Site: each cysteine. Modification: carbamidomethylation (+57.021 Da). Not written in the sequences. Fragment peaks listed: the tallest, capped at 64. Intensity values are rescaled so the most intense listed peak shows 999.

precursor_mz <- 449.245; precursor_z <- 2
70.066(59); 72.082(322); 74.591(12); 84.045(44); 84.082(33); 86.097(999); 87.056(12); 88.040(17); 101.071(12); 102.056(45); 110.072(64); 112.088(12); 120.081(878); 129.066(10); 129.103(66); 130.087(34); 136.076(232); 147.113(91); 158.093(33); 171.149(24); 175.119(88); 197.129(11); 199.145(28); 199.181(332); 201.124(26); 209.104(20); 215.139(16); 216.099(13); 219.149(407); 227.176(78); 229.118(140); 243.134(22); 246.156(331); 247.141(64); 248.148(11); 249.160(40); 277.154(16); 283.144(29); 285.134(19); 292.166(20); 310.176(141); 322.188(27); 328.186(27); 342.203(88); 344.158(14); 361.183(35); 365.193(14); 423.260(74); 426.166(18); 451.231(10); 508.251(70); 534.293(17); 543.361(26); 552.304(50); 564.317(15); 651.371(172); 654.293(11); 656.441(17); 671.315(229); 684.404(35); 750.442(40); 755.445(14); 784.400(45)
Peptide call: LLYFDAR
How sure: 99%
PTMs: none; Chemical formula: C43H64N10O11; Share of listed intensity explained: 59%; Backbone bonds with an ion: 6 of 6; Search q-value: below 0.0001; Precursor neutral mass: 896.475 Da
Peak identities: 86.097 is Imm-L/I | 120.081 is Imm-F | 199.181 is a2 | 246.156 is y2 | 136.076 is Imm-Y | 671.315 is y5 | 175.119 is y1 | 227.176 is b2 | 508.251 is y4 | 784.400 is y6 | 249.160 is internal LY-CO | 361.183 is y3 | 158.093 is y1-NH3 | 426.166 is internal YFD | 88.040 is Imm-D | 277.154 is internal LY | 344.158 is y3-NH3 | 112.088 is Imm-R-NH3 | 654.293 is y5-NH3
Apparently also in the isolation window: FVVELYK/2 at m/z 449.26, with 147.113 is y1 | 310.176 is y2 | 423.260 is y3 | 552.304 is y4 | 651.371 is y5 | 750.442 is y6

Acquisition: Digestion was done with trypsin. Fragmentation was done with HCD.